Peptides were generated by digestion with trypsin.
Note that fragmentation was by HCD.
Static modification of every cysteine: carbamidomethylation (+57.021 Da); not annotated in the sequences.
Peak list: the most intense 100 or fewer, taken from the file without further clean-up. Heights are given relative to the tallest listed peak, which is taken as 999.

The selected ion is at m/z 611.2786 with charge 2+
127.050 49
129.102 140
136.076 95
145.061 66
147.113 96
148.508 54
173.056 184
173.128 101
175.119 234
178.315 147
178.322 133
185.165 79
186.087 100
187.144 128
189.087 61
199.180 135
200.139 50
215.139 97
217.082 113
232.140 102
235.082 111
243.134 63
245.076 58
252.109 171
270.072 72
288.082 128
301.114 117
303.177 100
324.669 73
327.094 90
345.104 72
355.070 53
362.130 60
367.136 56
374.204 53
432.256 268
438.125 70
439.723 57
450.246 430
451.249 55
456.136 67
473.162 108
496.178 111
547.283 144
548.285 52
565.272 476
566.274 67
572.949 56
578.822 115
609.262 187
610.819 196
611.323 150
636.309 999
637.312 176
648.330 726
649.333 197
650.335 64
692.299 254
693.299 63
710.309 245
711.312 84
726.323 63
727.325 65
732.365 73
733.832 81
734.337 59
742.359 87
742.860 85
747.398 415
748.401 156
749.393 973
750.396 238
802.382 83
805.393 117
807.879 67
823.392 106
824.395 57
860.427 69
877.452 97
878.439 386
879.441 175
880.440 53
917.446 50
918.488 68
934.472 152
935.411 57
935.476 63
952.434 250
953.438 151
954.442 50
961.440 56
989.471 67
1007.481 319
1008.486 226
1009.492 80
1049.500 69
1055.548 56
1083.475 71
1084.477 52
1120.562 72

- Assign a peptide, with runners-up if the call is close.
  GDDGQLADFAGR [firm, 99%]

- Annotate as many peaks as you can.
  y6: 636.309
y7: 749.393
y5: 565.272
y4: 450.246
y7 iso1: 750.396
y1: 175.119
b2: 173.056
y6 iso1: 637.312
y9: 934.472
b3: 288.082
int. DGQ: 301.114
b5: 473.162
y2: 232.140
y3: 303.177
y8: 877.452
b4-18: 327.094
y7-17: 732.365
b3-18: 270.072
b4: 345.104
y10: 1049.500
y8-17: 860.427
y5 iso1: 566.274
b5-17: 456.136
a2: 145.061
y9 iso1: 935.476
y4 iso1: 451.249
y9-17: 917.446